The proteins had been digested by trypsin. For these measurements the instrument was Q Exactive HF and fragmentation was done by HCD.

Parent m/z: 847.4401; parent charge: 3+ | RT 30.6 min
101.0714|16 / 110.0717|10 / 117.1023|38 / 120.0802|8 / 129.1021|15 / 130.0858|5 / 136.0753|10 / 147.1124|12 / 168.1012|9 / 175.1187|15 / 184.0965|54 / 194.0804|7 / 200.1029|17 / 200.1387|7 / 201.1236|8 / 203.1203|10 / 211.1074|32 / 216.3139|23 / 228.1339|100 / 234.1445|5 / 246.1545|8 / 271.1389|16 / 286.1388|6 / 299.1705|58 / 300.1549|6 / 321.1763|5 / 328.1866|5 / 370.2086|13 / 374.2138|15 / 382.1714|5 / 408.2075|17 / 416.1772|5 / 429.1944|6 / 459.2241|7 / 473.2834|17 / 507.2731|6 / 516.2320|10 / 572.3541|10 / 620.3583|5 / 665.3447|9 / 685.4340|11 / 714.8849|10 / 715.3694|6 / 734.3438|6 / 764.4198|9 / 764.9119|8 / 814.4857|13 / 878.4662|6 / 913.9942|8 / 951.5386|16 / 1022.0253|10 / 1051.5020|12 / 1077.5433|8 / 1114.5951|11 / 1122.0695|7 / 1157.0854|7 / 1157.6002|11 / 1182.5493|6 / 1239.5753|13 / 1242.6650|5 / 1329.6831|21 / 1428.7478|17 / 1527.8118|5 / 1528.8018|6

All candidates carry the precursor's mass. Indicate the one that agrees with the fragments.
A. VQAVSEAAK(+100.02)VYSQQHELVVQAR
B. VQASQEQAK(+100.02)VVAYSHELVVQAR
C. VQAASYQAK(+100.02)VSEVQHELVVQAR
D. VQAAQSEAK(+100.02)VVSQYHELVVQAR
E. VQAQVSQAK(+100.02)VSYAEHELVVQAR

Choose D, VQAAQSEAK(+100.02)VVSQYHELVVQAR. The b and y ion matches total 11 for A, 11 for B, 12 for C, 23 for D and 11 for E.

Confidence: 0.99
Fragment ions: y1 +R 175.1187 | y2 +A 246.1545 | y3 +Q 374.2138 | y4 +V 473.2834 | y5 +V 572.3541 | y6 +L 685.4340 | y7 +E 814.4857 | y8 +H 951.5386 | y9 +Y 1114.5951 | y10 +Q 1242.6650 | y11 +S 1329.6831 | y11++ 665.3447 | y12 +V 1428.7478 | y12++ 714.8849 | y13 +V 1527.8118 | y13++ 764.4198 | y14++ +K(+100.02) 878.4662 | y15++ +A 913.9942 | y17++ +SE 1022.0253 | y20++ +AAQ 1157.0854 | b2 +VQ 228.1339 | b3 +A 299.1705 | b4 +A 370.2086 | y18-NH3++ 1077.5433 | b2-NH3 211.1074 | a2 200.1387 | internal-QA 200.1029 | internal-QAA 271.1389 | internal-AK(+100.02) 300.1549 | internal-K(+100.02)V 328.1866 | internal-AQSE 416.1772 | internal-EAK(+100.02) 429.1944 | internal-SEAK(+100.02) 516.2320 | Q immonium 101.0714 | H immonium 110.0717 | Y immonium 136.0753